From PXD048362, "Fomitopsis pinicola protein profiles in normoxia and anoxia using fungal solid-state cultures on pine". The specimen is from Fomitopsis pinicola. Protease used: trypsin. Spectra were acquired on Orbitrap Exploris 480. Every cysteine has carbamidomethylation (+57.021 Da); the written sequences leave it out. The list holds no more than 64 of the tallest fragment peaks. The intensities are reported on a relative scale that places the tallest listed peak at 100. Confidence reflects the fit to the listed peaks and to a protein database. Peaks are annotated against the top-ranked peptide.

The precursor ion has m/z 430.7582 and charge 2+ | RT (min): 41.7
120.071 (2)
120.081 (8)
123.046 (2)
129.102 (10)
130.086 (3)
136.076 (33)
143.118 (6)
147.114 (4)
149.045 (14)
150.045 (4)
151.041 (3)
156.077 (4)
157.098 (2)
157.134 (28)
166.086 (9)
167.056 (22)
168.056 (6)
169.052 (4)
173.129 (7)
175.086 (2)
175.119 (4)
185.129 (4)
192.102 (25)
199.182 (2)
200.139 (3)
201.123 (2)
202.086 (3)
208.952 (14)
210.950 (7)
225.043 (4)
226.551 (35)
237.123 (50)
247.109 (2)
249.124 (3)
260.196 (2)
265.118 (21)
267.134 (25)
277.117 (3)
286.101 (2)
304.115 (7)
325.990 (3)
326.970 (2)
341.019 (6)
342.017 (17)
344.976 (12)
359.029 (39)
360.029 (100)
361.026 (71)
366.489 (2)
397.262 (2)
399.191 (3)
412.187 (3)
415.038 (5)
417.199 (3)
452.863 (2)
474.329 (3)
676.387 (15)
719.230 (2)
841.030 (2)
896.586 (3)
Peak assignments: 129.102 y1-H2O | 130.086 y1-NH3 | 147.114 y1 | 157.134 a2 | 185.129 b2 | 260.196 y2 | 474.329 y4 | 676.387 y6
Leading candidate: AISDTLLK (confidence 90%)
Molecular formula: C38H69N9O13 | Calculated mass: 859.5015 Da | Precursor mass error: +0.4 ppm | Bond coverage: 4 of 7 | Precursor neutral mass: 859.502 Da | Residues the ladder does not order: A1-I2, S3-D4, T5-L6